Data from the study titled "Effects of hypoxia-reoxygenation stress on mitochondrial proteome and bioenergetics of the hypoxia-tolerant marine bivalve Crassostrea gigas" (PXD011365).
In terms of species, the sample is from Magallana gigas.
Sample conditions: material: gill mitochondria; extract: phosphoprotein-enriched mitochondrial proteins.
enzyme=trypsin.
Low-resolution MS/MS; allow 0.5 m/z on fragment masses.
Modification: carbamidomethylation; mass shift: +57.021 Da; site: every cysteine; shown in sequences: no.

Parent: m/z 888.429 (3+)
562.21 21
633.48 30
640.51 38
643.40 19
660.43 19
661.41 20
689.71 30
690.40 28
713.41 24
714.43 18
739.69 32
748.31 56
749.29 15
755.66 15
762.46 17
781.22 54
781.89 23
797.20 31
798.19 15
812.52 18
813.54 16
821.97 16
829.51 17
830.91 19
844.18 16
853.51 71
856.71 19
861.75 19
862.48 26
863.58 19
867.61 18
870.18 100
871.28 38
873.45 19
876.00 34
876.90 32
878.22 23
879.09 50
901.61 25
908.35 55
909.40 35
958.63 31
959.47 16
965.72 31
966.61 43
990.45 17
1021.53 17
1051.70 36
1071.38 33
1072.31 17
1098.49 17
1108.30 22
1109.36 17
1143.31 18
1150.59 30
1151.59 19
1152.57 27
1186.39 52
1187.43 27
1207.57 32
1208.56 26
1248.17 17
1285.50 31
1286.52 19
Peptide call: LVHVPEIITNYVVDYCGENSGER
Est. probability: 0.99
Bonds covered: 8 of 22 | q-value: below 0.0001 | Precursor neutral mass: 2662.265 Da
Peaks accounted for:
562.21 → y5+
748.31 → y7+
908.35 → y8+
1071.38 → y9+
1186.39 → y10+
1285.50 → y11+
643.40 → y11++
901.61 → b8+
640.51 → b11++
739.69 → b13++
797.20 → b14++
958.63 → b16++
1051.70 → b18++
1108.30 → y19++ or b19++
749.29 → y7+ 13C
909.40 → y8+ 13C
1072.31 → y9+ 13C
1187.43 → y10+ 13C
1286.52 → y11+ 13C